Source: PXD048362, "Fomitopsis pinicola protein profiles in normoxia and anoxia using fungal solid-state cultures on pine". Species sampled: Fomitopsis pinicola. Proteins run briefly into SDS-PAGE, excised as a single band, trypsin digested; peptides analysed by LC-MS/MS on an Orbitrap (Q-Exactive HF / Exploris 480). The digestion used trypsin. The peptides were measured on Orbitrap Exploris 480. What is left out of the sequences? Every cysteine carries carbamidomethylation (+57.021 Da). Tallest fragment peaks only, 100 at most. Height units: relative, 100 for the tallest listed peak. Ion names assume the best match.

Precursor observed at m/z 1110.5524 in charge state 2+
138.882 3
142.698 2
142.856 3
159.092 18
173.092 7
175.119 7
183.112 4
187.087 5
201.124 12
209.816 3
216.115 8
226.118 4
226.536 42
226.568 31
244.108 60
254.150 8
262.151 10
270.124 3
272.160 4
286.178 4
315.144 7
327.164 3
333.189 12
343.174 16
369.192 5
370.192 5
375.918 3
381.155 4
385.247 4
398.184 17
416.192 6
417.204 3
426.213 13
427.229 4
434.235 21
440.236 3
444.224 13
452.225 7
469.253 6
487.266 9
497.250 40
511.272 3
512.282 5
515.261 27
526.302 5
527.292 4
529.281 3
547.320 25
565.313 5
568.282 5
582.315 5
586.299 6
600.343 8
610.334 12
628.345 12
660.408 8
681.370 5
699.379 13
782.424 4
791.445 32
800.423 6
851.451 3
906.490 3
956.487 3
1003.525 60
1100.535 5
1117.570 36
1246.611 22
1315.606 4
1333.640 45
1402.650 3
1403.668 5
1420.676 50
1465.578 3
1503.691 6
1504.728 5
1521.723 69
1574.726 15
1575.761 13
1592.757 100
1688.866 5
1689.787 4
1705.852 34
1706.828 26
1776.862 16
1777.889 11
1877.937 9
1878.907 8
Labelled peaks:
175.119: y1+
262.151: y2+
333.189: y3+
434.235: y4+
547.320: y5+
660.408: y6+
791.445: y7+
1003.525: y9+
1117.570: y10+
1246.611: y11+
1333.640: y12+
1420.676: y13+
1521.723: y14+
1592.757: y15+
1705.852: y16+
1877.937: y18+
244.108: b2+
343.174: b3+
444.224: b4+
515.261: b5+
628.345: b6+
699.379: b7+
800.423: b8+
1100.535: y10-NH3+
1402.650: y13-H2O+
426.213: b4-H2O+
497.250: b5-H2O+
610.334: b6-H2O+
681.370: b7-H2O+
782.424: b8-H2O+
956.487: b10-H2O+
216.115: a2+
487.266: a5+
173.092: int(TA)
183.112: int(VT-H2O)
201.124: int(VT)
254.150: int(VTA-H2O)
272.160: int(VTA)
286.178: int(TAI)
385.247: int(VTAI)
159.092: immonium W
Leading candidate: GWVTAIATSSENPDMILTASR
How sure: firm, 99%
Mods: none | Theoretical neutral mass: 2219.0892 Da | Error: +0.5 ppm | Cleavages seen: 18 of 20 | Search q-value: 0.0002 | Residues the ladder does not order: G1-W2, P13-D14